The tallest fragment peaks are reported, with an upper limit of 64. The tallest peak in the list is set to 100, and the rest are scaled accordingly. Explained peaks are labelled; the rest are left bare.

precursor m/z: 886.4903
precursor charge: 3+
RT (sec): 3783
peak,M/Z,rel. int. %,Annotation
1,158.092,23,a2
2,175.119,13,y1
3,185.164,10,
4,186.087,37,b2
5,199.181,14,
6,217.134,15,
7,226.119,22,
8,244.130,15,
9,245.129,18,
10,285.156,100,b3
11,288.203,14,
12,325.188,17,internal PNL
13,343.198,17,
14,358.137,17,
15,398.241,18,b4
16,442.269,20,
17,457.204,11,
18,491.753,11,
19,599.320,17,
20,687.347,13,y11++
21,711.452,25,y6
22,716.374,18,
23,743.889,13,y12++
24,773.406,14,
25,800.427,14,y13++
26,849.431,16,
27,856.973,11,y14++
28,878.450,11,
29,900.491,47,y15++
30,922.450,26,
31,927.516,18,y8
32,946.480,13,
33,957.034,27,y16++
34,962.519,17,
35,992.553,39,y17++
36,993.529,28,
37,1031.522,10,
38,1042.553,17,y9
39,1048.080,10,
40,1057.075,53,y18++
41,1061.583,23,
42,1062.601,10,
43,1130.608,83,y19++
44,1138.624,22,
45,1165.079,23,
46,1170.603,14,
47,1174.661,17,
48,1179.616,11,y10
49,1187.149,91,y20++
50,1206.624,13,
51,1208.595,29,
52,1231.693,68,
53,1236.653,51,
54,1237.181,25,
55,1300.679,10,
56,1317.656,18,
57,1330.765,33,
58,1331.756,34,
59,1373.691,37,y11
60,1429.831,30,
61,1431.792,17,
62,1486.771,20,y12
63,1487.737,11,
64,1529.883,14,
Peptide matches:
#1 NAVLFEAISLIIH(cam)HDSEPNLLVR 0.50
#2 NAVLFEAISLIIHH(cam)DSEPNLLVR 0.25

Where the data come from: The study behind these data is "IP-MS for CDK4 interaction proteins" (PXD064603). Sample: Homo sapiens. Recorded for this sample: strain: HEK-293T; material: cells; genotype: Flag empty vector; treatment: anti-Flag immunoprecipitation; time: 48 h after transfection; extract: Flag M2-agarose pull-down, SDS-PAGE. Protease: trypsin. Acquired on Orbitrap Fusion Lumos with HCD.